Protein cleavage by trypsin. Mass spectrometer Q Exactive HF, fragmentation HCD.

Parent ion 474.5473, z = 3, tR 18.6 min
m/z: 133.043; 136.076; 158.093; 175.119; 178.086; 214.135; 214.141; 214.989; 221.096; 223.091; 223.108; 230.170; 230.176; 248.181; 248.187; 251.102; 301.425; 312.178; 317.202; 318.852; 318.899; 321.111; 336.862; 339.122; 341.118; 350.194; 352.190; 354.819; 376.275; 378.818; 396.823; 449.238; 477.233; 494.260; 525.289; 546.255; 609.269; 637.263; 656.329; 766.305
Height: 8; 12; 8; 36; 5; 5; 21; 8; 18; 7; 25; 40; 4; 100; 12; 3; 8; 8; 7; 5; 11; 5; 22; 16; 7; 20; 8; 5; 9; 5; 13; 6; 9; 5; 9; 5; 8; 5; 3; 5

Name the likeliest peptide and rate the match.
(tmt)-SC(cam)C(cam)EMNVHR, probability 0.99

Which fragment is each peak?
133.043	imm C(cam)
158.093	y1-17
175.119	y1
230.170	whole tag
312.178	y2
317.202	b1
449.238	a2
477.233	b2
525.289	y4
609.269	a3
637.263	b3
656.329	y5
766.305	b4

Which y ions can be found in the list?
y1, y2, y4 and y5.

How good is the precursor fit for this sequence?
Compared with the calculated m/z (474.5477), the error amounts to -0.8 ppm.

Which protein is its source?
Protein kinase C gamma type (Prkcg, P63318), residues 132 to 140.

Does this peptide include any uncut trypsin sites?
No missed cleavages.